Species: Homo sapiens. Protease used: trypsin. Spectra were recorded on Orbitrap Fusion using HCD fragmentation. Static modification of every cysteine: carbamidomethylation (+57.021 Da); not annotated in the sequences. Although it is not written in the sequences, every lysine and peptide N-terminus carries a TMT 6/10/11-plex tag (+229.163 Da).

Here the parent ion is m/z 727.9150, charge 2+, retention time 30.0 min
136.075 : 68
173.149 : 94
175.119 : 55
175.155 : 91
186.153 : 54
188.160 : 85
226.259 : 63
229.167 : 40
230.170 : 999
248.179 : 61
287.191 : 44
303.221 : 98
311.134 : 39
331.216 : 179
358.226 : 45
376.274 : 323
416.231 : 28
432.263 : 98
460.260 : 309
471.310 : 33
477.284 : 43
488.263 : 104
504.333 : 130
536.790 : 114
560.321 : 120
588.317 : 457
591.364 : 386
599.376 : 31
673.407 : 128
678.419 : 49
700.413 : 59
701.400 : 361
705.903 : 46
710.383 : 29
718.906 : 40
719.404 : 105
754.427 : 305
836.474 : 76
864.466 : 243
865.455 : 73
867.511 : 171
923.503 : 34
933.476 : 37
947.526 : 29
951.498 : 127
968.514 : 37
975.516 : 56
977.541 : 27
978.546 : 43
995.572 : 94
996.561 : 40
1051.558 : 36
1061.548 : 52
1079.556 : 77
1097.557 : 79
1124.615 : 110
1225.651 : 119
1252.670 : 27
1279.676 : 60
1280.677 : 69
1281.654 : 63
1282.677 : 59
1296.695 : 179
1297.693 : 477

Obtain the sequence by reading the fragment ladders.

The precursor appears at m/z 727.9150 with charge 2+; its neutral mass is 1453.815 Da.

With water plus a proton (19.018) as the starting point, the y ladder from the C-terminus reads:
y1 376.274: +357.256 = K(+229.16)
y2 504.333: +128.059 = Q
y3 591.364: +87.031 = S
y4 754.427: +163.063 = Y
y5 867.511: +113.084 = L/I
y6 995.572: +128.061 = Q
y7 1124.615: +129.043 = E
Mass difference, last y ion to MH+: 330.21 = T with the terminal +229.16

b series | from N-terminus | start H+ (1.007):
b1 331.216: +330.209 = T with the terminal +229.16
b2 460.260: +129.044 = E
b3 588.317: +128.057 = Q
b4 701.400: +113.083 = L/I
b5 864.466: +163.066 = Y
b6 951.498: +87.032 = S
b7 1079.556: +128.058 = Q
Final b -> MH+ less water: 357.26 = K(+229.16)

Matched peptide: TEQLYSQK. Calculated mass: 1453.818 Da. Telling L from I takes more than these masses.

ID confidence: near certain
Peak assignments: 136.075 -> immonium Y; 230.170 -> intact tag; 303.221 -> a1; 331.216 -> b1; 376.274 -> y1; 432.263 -> a2; 460.260 -> b2; 504.333 -> y2; 560.321 -> a3; 588.317 -> b3; 591.364 -> y3; 673.407 -> a4; 701.400 -> b4; 718.906 -> p-H2O^2; 719.404 -> p-NH3^2; 754.427 -> y4; 836.474 -> a5; 864.466 -> b5; 867.511 -> y5; 923.503 -> a6; 951.498 -> b6; 978.546 -> y6-NH3; 995.572 -> y6; 1051.558 -> a7; 1061.548 -> b7-H2O; 1079.556 -> b7; 1124.615 -> y7